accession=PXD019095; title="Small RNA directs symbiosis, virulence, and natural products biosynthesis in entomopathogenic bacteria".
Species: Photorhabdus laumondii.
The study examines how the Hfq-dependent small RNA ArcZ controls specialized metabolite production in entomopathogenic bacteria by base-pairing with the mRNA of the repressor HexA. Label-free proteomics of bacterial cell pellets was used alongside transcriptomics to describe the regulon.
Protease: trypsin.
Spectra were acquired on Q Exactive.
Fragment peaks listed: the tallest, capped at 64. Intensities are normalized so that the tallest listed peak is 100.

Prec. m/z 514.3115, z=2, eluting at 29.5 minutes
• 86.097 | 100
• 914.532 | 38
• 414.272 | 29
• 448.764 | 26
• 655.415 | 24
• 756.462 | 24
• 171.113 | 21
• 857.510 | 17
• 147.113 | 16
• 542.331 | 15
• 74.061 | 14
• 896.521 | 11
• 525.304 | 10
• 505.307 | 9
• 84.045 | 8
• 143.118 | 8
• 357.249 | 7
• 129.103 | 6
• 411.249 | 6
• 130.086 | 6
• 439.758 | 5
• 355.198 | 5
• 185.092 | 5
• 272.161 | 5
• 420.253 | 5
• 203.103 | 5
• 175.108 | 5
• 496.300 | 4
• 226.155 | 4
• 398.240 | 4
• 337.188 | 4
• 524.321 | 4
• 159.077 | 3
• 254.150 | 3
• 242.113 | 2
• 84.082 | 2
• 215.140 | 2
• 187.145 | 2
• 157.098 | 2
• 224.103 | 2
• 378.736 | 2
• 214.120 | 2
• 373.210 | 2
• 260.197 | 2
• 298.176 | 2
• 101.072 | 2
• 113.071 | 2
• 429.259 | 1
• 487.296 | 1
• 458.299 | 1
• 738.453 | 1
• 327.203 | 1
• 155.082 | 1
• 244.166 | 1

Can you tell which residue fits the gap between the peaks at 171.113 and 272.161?
Subtraction gives 101.048, which matches the residue mass of threonine (T) (101.048).

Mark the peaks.
| m/z | ion |
|---|---|
| 147.113 | y1 |
| 260.197 | y2 |
| 357.249 | y3 |
| 414.272 | y4 |
| 542.331 | y5 |
| 655.415 | y6 |
| 756.462 | y7 |
| 378.736 | y7++ |
| 857.510 | y8 |
| 429.259 | y8++ |
| 914.532 | y9 |
| 171.113 | b2 |
| 272.161 | b3 |
| 373.210 | b4 |
| 129.103 | y1-H2O |
| 130.086 | y1-NH3 |
| 525.304 | y5-NH3 |
| 738.453 | y7-H2O |
| 420.253 | y8-H2O++ |
| 896.521 | y9-H2O |
| 448.764 | y9-H2O++ |
| 254.150 | b3-H2O |
| 355.198 | b4-H2O |
| 143.118 | a2 |
| 244.166 | a3 |
| 505.307 | prec-H2O++ |
| 155.082 | GP internal |
| 159.077 | GT internal |
| 175.108 | TT-CO internal |
| 185.092 | TT-H2O internal |
| 187.145 | TL-CO internal |
| 203.103 | TT internal |
| 215.140 | TL internal |
| 74.061 | immonium T |
| 84.045 | immonium Q-NH3 |
| 84.082 | immonium K-NH3 |
| 86.097 | immonium L/I |
| 101.072 | immonium Q |

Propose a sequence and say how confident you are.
{"LGTTLQGPLK": 0.99}

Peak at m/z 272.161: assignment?
You are looking at b3 at m/z 272.161, which corresponds to the first 3 residues (LGT), charge 1+.